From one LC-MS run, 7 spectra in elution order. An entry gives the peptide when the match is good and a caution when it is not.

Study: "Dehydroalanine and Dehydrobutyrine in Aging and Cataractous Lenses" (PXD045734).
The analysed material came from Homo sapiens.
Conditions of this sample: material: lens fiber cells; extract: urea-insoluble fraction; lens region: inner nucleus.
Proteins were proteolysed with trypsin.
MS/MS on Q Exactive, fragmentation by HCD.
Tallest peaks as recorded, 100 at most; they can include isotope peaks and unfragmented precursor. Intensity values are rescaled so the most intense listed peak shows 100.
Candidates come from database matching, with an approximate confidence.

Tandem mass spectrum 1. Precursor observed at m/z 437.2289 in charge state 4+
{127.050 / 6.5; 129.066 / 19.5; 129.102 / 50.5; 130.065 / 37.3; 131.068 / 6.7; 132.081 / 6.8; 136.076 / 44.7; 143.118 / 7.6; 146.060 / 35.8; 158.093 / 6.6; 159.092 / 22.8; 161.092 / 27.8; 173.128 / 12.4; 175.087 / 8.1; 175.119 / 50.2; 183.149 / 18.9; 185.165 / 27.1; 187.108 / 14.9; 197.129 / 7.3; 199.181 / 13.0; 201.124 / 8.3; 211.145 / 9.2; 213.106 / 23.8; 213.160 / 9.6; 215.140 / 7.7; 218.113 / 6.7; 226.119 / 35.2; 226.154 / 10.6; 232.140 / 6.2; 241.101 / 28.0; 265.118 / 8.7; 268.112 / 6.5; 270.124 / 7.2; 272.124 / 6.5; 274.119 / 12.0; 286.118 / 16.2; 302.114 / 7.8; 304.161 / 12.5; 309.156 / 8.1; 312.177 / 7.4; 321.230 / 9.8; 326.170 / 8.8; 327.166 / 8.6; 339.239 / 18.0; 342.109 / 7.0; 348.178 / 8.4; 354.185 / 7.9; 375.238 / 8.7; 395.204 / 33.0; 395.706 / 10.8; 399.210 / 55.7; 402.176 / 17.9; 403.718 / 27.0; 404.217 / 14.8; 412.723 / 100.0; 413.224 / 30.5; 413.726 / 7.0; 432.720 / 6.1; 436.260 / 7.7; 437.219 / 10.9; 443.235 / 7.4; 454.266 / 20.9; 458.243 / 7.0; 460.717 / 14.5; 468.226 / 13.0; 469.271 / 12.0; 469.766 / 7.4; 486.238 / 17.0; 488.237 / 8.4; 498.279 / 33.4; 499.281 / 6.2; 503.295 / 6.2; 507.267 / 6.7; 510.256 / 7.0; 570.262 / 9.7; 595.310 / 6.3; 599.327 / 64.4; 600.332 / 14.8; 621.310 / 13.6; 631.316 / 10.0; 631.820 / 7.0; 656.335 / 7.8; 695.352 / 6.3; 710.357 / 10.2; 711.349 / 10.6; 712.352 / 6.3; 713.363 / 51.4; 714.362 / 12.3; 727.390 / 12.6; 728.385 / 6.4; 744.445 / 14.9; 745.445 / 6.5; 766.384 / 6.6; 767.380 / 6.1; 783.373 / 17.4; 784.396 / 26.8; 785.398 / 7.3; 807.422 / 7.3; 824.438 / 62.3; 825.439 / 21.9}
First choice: KPIDW(ox)GAASPAVQSFR
Probability: 40%
Peak annotations:
158.093 y1-NH3
159.092 imm. W
175.119 y1
226.154 b2
321.230 b3-H2O
339.239 b3
348.178 b6-H2O 2+
432.720 prec-H2O 4+
454.266 b4
656.335 b5
695.352 b6-H2O
713.363 b6
714.362 b6 iso1
766.384 b7-H2O
784.396 b7
785.398 b7 iso1

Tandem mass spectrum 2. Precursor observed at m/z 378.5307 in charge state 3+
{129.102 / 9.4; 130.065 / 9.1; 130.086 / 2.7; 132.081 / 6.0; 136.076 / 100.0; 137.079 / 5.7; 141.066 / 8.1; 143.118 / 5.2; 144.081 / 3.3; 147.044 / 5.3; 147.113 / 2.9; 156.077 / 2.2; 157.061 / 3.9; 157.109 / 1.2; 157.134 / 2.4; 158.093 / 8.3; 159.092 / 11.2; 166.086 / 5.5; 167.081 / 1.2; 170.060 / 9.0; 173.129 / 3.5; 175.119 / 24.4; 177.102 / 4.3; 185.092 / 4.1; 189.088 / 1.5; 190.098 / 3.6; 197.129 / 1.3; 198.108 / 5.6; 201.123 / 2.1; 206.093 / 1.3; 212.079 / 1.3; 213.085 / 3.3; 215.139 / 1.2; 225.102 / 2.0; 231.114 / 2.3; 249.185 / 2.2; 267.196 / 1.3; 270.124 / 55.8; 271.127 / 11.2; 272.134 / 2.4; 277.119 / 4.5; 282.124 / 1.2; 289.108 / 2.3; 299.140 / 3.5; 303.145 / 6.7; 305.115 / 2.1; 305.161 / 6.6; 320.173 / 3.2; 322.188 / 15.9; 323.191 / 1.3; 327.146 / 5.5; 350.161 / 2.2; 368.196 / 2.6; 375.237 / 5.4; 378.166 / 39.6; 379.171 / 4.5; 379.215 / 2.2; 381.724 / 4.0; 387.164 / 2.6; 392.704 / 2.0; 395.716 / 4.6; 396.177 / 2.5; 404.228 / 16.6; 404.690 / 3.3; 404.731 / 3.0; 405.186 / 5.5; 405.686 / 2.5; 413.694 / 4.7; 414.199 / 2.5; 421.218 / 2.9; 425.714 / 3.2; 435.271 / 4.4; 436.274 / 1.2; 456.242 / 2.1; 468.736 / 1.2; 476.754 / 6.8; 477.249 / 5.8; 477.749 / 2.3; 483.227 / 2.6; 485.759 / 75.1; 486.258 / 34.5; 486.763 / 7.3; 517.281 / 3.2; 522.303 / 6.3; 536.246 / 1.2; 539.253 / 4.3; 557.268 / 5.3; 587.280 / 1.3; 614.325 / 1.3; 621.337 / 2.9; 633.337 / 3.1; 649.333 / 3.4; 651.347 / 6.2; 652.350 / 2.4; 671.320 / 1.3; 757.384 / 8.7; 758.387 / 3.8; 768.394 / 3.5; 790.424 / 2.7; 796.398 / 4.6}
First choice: YRQ(deam)SYIFR
Probability: 98%
Peak annotations:
136.076 imm. Y
137.079 imm. Y iso1
157.109 y1-H2O
158.093 y1-NH3
175.119 y1
303.145 b2-NH3
305.161 y2-NH3
320.173 b2
322.188 y2
323.191 y2 iso1
350.161 b5 2+
421.218 a3
435.271 y3
436.274 y3 iso1
476.754 y7-H2O 2+
477.249 y7-NH3 2+
477.749 y7-NH3 2+ iso1
485.759 y7 2+
486.258 y7 2+ iso1
486.763 y7 2+ iso2
536.246 b4
796.398 y6-H2O

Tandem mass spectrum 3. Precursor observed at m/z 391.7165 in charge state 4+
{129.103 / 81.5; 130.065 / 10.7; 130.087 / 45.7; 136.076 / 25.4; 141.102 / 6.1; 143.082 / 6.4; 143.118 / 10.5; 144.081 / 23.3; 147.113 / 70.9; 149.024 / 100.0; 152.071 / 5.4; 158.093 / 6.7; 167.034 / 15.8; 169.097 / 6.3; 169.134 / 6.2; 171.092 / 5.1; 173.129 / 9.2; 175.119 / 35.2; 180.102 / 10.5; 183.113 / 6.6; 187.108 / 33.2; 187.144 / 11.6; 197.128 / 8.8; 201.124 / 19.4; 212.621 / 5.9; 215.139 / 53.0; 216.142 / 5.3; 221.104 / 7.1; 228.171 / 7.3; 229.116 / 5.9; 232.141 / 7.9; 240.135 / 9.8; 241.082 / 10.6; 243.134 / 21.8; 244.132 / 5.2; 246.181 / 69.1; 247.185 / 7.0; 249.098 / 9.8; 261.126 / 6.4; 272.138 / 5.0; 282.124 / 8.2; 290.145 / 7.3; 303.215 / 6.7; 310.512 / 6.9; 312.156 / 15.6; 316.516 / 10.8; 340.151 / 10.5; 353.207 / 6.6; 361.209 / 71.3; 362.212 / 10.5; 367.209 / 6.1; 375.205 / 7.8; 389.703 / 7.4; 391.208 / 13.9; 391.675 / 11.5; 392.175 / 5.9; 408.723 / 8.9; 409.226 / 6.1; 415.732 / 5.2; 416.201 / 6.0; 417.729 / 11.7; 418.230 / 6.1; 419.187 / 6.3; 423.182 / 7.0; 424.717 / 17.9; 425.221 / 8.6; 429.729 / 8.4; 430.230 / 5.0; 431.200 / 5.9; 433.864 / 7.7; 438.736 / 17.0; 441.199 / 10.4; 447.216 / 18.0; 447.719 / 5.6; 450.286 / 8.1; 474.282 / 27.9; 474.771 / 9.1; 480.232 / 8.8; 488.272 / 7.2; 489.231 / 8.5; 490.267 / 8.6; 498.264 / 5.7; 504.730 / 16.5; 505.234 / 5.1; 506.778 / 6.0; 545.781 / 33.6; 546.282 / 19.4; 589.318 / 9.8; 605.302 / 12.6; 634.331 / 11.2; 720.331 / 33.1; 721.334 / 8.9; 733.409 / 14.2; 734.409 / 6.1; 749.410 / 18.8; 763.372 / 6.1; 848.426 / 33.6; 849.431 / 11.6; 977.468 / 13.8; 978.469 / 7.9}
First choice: LEKDRFSVN(deam)LDVK
Probability: 90%
Peak annotations:
129.103 y1-H2O
130.087 y1-NH3
147.113 y1
215.139 a2
216.142 a2 iso1
228.171 y2-H2O
243.134 b2
246.181 y2
247.185 y2 iso1
361.209 y3
362.212 y3 iso1
391.208 int(RFS)
429.729 b7-H2O 2+
430.230 b7-H2O 2+ iso1
438.736 b7 2+
488.272 b8 2+
545.781 b9 2+
546.282 b9 2+ iso1
589.318 y5

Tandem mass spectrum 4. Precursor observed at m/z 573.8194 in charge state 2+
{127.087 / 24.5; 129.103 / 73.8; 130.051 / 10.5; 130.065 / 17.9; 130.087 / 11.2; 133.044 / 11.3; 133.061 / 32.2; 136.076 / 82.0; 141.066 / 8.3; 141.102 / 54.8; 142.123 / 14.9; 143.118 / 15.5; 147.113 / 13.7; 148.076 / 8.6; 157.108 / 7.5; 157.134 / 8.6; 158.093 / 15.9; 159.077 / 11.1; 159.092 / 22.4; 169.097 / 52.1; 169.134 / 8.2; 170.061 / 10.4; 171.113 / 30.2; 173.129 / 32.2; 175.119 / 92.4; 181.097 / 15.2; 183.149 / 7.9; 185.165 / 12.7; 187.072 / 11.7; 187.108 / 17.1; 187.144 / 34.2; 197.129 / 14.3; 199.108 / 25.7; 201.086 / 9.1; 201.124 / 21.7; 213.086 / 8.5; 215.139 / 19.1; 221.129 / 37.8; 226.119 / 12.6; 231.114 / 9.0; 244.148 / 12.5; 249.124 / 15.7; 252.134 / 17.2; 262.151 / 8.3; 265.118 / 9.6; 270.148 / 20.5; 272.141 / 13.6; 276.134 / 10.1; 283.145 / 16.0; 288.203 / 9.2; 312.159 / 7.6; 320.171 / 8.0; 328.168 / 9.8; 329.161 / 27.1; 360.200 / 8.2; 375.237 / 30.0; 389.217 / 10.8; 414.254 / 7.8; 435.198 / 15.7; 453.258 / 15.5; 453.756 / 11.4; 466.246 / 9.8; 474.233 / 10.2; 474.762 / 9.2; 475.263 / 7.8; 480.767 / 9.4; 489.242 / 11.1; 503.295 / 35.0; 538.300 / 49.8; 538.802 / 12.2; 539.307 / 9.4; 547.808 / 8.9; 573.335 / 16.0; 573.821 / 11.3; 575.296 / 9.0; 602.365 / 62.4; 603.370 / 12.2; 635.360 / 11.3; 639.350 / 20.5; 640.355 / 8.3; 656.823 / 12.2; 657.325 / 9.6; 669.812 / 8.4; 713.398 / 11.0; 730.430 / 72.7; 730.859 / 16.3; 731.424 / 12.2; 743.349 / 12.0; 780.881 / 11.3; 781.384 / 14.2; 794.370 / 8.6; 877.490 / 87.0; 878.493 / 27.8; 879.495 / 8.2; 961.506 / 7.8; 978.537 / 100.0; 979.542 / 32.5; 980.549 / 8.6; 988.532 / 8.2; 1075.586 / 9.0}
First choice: APTFQVQSIR
Probability: 99%
Peak annotations:
141.102 a2
157.108 y1-H2O
158.093 y1-NH3
169.097 b2
175.119 y1
252.134 b3-H2O
270.148 b3
288.203 y2
375.237 y3
474.233 int(PTFQ)
480.767 y8-H2O 2+
503.295 y4
538.300 y9 2+
538.802 y9 2+ iso1
539.307 y9 2+ iso2
573.821 prec 2+
602.365 y5
603.370 y5 iso1
713.398 y6-NH3
730.430 y6
877.490 y7
878.493 y7 iso1
879.495 y7 iso2
961.506 y8-NH3
978.537 y8
979.542 y8 iso1
980.549 y8 iso2
1075.586 y9

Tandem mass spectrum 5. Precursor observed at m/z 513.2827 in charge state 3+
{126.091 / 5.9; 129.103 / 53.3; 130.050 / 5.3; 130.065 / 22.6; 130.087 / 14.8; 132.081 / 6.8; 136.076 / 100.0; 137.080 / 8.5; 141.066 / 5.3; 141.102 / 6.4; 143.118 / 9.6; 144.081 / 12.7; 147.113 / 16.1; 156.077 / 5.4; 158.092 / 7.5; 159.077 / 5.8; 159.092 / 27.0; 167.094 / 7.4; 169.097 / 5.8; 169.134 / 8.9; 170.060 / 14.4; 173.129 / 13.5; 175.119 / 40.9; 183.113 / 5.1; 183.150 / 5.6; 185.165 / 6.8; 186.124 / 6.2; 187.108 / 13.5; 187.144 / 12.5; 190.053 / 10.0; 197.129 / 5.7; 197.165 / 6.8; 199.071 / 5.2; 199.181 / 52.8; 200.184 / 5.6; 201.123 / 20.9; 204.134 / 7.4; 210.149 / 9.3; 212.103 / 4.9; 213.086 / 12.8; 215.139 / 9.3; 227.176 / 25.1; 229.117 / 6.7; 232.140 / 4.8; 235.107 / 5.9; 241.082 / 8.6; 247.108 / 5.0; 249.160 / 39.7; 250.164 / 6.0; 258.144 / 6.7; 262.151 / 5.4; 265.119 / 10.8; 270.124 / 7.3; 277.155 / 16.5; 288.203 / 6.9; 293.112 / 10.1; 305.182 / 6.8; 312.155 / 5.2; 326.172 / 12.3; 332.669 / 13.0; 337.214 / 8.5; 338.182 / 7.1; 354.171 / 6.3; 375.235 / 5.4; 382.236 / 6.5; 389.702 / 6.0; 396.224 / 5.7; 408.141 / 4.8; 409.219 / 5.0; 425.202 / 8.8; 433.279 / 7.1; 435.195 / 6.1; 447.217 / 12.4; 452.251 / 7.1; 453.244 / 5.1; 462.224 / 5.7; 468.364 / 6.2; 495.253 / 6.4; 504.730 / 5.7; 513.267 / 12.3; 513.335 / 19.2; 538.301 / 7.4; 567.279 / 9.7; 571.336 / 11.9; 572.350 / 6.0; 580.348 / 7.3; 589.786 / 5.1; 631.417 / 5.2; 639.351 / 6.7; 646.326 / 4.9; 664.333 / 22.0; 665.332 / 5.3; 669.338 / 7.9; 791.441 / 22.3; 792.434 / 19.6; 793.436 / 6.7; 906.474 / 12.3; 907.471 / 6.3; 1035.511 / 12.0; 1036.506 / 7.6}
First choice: IILYEN(deam)PNFTGKK
Probability: 90%
Peak annotations:
129.103 y1-H2O
130.087 y1-NH3
136.076 imm. Y
137.080 imm. Y iso1
147.113 y1
199.181 a2
200.184 a2 iso1
227.176 b2
396.224 y7 2+
408.141 int(YEN(deam))
433.279 y4
580.348 y5
791.441 y7
906.474 y8
907.471 y8 iso1
1035.511 y9
1036.506 y9 iso1

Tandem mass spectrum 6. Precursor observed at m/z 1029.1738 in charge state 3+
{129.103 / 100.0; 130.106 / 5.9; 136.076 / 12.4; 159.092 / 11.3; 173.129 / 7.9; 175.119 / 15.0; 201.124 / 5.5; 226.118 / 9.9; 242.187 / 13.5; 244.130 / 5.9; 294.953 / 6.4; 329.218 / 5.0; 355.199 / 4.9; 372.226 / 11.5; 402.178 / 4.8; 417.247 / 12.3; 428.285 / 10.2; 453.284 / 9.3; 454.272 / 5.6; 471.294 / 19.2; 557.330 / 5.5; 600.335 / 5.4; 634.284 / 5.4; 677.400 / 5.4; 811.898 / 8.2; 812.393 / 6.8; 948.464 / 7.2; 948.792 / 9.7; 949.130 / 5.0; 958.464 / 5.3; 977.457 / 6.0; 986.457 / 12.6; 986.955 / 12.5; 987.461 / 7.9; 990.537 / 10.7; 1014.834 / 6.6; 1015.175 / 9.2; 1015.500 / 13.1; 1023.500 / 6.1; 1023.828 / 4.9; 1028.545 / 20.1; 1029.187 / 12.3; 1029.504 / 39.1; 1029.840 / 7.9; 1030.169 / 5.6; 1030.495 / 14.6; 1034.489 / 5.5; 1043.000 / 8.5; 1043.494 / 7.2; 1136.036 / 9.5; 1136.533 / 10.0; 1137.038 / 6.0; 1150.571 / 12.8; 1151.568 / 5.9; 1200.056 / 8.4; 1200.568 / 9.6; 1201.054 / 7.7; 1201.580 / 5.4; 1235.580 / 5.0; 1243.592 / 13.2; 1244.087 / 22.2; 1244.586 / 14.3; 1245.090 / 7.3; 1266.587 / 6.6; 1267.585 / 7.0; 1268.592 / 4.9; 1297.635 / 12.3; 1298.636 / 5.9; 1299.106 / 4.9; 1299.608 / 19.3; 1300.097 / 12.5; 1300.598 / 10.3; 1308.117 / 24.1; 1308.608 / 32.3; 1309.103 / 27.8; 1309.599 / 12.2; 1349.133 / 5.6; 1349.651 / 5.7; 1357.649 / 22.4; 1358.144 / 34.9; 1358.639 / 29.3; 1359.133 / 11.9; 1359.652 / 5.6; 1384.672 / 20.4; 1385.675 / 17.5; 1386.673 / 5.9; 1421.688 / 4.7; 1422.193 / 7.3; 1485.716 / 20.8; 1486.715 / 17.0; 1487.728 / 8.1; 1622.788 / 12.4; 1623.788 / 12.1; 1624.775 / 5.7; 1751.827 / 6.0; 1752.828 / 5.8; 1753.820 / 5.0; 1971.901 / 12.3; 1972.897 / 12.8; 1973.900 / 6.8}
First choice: SLK(carb)VESGAWIGYEHTSFC(cam)GQQFILER
Probability: 60%
Not ruled out: (carb)-SLKVESGAWIGYEHTSFC(cam)GQQFILER (30%)
Peak annotations for the first candidate:
136.076 imm. Y
159.092 imm. W
173.129 a2
175.119 y1
201.124 b2
355.199 b3-NH3
372.226 b3
402.178 int(SGAW)
417.247 y3
453.284 b4-H2O
454.272 b4-NH3
471.294 b4
600.335 b5
677.400 y5
811.898 y13 2+
812.393 y13 2+ iso1
977.457 y16-H2O 2+
986.457 y16 2+
986.955 y16 2+ iso1
987.461 y16 2+ iso2
990.537 y8
1034.489 y17-NH3 2+
1043.000 y17 2+
1043.494 y17 2+ iso1
1136.036 y18 2+
1136.533 y18 2+ iso1
1137.038 y18 2+ iso2
1150.571 y9
1151.568 y9 iso1
1200.056 y20 2+
1200.568 y20 2+ iso1
1243.592 y21 2+
1244.087 y21 2+ iso1
1244.586 y21 2+ iso2
1245.090 y21 2+ iso3
1297.635 y10
1298.636 y10 iso1
1299.106 y22-H2O 2+
1299.608 y22-NH3 2+
1308.117 y22 2+
1308.608 y22 2+ iso1
1309.103 y22 2+ iso2
1309.599 y22 2+ iso3
1357.649 y23 2+
1358.144 y23 2+ iso1
1358.639 y23 2+ iso2
1359.133 y23 2+ iso3
1384.672 y11
1385.675 y11 iso1
1386.673 y11 iso2
1485.716 y12
1486.715 y12 iso1
1487.728 y12 iso2
1622.788 y13
1623.788 y13 iso1
1751.827 y14
1752.828 y14 iso1
1753.820 y14 iso2
1971.901 y16
1972.897 y16 iso1
1973.900 y16 iso2

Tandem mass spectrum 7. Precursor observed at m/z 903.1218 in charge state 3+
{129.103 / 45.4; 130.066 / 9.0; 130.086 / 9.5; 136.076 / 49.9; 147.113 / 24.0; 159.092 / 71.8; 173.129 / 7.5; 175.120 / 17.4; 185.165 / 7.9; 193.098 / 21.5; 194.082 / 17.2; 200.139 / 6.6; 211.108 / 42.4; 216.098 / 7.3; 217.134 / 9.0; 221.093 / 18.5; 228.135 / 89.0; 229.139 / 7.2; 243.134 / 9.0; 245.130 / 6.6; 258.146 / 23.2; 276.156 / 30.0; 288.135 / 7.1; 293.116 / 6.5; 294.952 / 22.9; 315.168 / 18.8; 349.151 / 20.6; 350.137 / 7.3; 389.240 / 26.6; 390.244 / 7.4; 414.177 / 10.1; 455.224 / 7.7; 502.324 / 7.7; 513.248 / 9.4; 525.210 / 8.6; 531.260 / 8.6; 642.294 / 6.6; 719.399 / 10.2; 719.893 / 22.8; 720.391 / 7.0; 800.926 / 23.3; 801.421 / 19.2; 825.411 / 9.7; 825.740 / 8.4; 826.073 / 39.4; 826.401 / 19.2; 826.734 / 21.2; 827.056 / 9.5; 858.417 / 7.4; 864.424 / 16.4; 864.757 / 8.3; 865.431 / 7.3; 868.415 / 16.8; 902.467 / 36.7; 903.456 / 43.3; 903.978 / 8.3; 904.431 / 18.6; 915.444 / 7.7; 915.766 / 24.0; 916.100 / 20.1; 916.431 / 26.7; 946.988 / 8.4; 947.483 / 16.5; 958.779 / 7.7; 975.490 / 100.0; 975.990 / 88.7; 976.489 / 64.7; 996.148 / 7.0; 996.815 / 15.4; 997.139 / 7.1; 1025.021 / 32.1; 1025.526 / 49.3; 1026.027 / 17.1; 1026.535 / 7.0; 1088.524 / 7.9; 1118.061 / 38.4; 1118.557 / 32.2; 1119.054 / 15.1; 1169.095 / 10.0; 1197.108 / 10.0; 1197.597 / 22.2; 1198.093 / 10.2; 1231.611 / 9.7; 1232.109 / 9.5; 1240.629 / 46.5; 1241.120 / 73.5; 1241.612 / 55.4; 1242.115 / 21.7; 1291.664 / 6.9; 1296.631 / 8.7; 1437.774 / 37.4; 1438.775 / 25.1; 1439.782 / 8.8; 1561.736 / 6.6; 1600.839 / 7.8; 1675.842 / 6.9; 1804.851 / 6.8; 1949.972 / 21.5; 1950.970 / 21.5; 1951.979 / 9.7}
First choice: VQSGTWVGYQ(deam)YPGYRGLQ(deam)YLLEK
Probability: 98%
Peak annotations:
129.103 y1-H2O
130.066 y2-NH3 2+
130.086 y1-NH3
136.076 imm. Y
147.113 y1
159.092 imm. W
193.098 int(GY-CO)
200.139 a2
211.108 b2-NH3
216.098 int(QS)
221.093 int(GY)
228.135 b2
229.139 b2 iso1
243.134 int(LQ(deam))
258.146 y2-H2O
276.156 y2
288.135 int(TW)
293.116 int(YQ(deam))
315.168 b3
350.137 int(GYQ(deam))
389.240 y3
390.244 y3 iso1
455.224 b5-H2O
502.324 y4
642.294 b6-NH3
719.399 y12 2+
800.926 y13 2+
801.421 y13 2+ iso1
946.988 y15 2+
947.483 y15 2+ iso1
975.490 y16 2+
975.990 y16 2+ iso1
976.489 y16 2+ iso2
1025.021 y17 2+
1025.526 y17 2+ iso1
1026.027 y17 2+ iso2
1026.535 y17 2+ iso3
1118.061 y18 2+
1118.557 y18 2+ iso1
1119.054 y18 2+ iso2
1197.108 y20 2+
1231.611 y21-H2O 2+
1232.109 y21-H2O 2+ iso1
1240.629 y21 2+
1241.120 y21 2+ iso1
1241.612 y21 2+ iso2
1242.115 y21 2+ iso3
1437.774 y12
1438.775 y12 iso1
1439.782 y12 iso2
1600.839 y13
1949.972 y16
1950.970 y16 iso1
1951.979 y16 iso2